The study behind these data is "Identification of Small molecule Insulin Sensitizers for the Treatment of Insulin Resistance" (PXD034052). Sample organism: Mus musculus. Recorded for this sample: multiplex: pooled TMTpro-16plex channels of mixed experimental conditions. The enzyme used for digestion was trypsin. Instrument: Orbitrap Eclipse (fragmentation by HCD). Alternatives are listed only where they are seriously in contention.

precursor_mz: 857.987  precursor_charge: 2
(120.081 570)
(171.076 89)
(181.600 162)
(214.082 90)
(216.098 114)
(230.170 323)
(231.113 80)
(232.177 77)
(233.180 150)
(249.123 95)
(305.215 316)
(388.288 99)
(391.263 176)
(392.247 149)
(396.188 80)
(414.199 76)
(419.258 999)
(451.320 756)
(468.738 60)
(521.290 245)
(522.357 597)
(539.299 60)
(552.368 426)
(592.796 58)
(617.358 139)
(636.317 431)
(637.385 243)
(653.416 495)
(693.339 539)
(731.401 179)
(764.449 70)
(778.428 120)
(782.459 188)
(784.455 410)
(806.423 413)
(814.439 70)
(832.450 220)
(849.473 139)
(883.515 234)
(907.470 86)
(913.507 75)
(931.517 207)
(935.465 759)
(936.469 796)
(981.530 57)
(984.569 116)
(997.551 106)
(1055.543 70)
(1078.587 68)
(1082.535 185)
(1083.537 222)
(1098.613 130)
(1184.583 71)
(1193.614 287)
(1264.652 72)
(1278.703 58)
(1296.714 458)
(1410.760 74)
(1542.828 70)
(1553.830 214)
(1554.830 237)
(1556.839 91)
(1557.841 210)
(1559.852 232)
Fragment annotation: 451.320 (y1) | 522.357 (y2) | 637.385 (y3) | 784.455 (y4) | 883.515 (y5) | 984.569 (y6) | 1098.613 (y7) | 1296.714 (y9) | 419.258 (b1) | 617.358 (b3) | 731.401 (b4) | 832.450 (b5) | 931.517 (b6) | 1078.587 (b7) | 1193.614 (b8) | 1264.652 (b9) | 1278.703 (y9-18) | 814.439 (b5-18) | 913.507 (b6-18) | 391.263 (a1) | 849.473 (precursor-17^2+) | 216.098 (internal TN) | 414.199 (internal PTNT) | 120.081 (imm F) | 305.215 (intact tag)
Peptide candidates: {"(tmtpro)-NPTNTVFDAK(tmtpro)": 0.99}
Mods: a TMTpro tag on the N-terminus and a TMTpro tag on K10
Calculated mass: 1713.9547 Da
Bond coverage: 8 of 9
Species: Mus musculus
Observed mass: 1713.959 Da
Peptide ends: one end was not made by the enzyme